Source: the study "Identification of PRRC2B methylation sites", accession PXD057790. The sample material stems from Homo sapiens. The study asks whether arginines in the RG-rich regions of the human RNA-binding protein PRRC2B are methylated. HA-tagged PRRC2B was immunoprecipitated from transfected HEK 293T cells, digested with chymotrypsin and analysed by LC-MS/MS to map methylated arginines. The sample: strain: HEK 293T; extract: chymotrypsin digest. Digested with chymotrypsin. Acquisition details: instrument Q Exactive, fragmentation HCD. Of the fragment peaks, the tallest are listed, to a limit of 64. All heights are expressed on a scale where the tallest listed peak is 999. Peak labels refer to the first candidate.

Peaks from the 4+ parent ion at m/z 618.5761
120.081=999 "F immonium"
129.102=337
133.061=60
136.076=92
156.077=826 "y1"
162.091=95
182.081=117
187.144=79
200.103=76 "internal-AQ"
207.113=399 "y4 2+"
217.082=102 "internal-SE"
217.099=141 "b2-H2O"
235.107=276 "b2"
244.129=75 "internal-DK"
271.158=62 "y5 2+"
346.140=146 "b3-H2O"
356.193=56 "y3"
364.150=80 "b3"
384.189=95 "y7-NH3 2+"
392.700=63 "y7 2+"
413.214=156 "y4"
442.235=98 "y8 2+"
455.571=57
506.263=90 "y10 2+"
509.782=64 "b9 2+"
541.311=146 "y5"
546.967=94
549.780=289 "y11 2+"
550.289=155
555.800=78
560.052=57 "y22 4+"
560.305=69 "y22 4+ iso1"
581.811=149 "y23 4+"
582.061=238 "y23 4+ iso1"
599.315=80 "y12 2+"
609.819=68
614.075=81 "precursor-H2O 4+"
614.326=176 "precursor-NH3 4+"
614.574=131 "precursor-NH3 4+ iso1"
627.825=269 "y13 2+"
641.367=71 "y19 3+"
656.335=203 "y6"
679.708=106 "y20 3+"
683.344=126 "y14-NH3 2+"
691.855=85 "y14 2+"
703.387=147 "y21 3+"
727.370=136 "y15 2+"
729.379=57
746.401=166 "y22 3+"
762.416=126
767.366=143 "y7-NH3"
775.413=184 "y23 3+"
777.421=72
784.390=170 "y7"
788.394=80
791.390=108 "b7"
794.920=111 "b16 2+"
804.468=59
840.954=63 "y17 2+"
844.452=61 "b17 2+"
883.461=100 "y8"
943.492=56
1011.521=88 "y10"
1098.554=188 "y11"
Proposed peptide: FSEADKIKVAQGVSGAVQDKGSIH
Match confidence: confident
Close rivals: none close
PTMs: none; Elemental formula: C107H175N31O36; Monoisotopic mass: 2470.2816 Da; Bond coverage: 19 of 23; Protein match: Inosine-5'-monophosphate dehydrogenase 2 (IMPDH2, P12268); Location: 431-454; Organism: Homo sapiens